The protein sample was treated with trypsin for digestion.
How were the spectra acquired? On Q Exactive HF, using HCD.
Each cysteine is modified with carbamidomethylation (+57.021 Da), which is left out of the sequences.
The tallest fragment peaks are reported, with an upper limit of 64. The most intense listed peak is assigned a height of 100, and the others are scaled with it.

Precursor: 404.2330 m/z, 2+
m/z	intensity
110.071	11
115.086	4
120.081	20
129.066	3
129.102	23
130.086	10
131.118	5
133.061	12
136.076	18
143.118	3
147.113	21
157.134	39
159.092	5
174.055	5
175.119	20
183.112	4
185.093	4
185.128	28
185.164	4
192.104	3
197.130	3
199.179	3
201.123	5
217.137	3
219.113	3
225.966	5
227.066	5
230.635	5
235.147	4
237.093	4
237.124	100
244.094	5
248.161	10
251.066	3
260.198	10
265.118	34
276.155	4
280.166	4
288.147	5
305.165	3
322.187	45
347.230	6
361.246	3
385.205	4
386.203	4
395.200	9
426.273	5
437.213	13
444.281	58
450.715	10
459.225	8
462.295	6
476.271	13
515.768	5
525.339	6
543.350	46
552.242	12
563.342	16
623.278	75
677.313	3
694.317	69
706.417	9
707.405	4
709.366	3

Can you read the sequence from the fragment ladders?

The precursor at m/z 404.2330, charge 2+, has a neutral mass of 806.451 Da.

y series, read from the C-terminus, beginning at water plus a proton (19.018):
y1 147.113: +128.095 = K
y2 260.198: +113.085 = L/I
y3 347.230: +87.032 = S
y4 444.281: +97.051 = P
y5 543.350: +99.069 = V
y6 706.417: +163.067 = Y
Difference between MH+ and the last y ion: 101.04 = T

The peptide assignment is TYVPSLK, for which the calculated mass is 806.454 Da. The masses do not tell L from I, so that choice is not read from the ladders.

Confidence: 0.99
Matched peaks: y1-H2O 129.102, y1-NH3 130.086, Y immonium 136.076, y1 147.113, a2 237.124, y2 260.198, b2 265.118, y3 347.230, y4-H2O 426.273, y4 444.281, y5-H2O 525.339, y5 543.350, y6 706.417
Probable second peptide in the scan: LAADDFR [z=2] - y1 175.119, b2 185.128, y2 322.187, y3 437.213, y4 552.242, y5 623.278, y6 694.317